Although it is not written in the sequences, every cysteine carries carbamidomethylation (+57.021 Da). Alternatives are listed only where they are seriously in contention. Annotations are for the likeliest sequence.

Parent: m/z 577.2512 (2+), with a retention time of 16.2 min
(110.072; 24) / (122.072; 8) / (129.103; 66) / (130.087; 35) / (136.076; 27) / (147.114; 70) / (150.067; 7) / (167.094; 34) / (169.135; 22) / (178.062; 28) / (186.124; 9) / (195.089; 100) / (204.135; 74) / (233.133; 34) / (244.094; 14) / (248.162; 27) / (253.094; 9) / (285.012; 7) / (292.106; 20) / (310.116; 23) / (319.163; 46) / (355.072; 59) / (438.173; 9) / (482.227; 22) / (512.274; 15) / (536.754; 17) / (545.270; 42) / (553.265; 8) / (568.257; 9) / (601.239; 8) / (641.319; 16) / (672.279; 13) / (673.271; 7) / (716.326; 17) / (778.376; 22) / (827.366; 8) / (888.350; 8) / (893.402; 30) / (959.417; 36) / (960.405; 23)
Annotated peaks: y1 (147.114); y2 (204.135); y3 (319.163); y4 (482.227); y5 (553.265); y6 (716.326); y8 (959.417); b2 (195.089); b3 (310.116); b4 (438.173); b5 (601.239); b6 (672.279); y1-H2O (129.103); y1-NH3 (130.087); y2-H2O (186.124); y7-NH3 (827.366); b3-H2O (292.106); a2 (167.094); internal DQ (244.094); internal HD (253.094); immonium H (110.072); immonium Y (136.076)
Suggested sequence: GHDQYAYDGK (leaning); GHN(deam)QYAYDGK (doubtful)
Precursor neutral mass: 1152.488 Da

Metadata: Material from Homo sapiens was analysed. Recorded for this sample: material: cell line. Fragmentation was carried out by HCD.